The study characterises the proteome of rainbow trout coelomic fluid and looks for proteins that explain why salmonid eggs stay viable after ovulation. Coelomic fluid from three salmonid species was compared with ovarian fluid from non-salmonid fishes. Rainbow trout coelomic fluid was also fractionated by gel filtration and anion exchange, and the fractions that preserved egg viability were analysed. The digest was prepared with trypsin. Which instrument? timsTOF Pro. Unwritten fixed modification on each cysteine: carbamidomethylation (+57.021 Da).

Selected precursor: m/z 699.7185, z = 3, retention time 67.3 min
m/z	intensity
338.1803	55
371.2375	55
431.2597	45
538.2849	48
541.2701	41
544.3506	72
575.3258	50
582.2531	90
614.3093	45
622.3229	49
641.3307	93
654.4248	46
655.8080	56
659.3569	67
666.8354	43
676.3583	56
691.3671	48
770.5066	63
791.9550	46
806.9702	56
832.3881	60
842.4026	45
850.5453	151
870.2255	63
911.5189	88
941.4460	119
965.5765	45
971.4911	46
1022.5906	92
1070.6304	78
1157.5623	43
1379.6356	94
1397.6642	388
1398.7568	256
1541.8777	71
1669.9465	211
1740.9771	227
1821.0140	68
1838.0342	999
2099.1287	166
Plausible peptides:
1. AGMPAGAETIKDGQLLIGQVK (prob. 90%)
Modifications: none
Molecular formula: C91H157N25O29S
Bond coverage: 9 of 20
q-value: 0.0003
Neutral mass: 2096.134 Da
Residues whose order the peaks leave open: A1-M3, E8-K11, D12-Q14, G18-K21
Peak labels:
- y(4), 431.2597
- y(5), 544.3506
- b(14)-NH3(2+), 655.8080
- y(7), 770.5066
- y(15)(2+), 806.9702
- y(10), 1070.6304
- y(14), 1541.8777
- y(16), 1669.9465
- y(17), 1740.9771
- y(18)-NH3, 1821.0140
- y(18), 1838.0342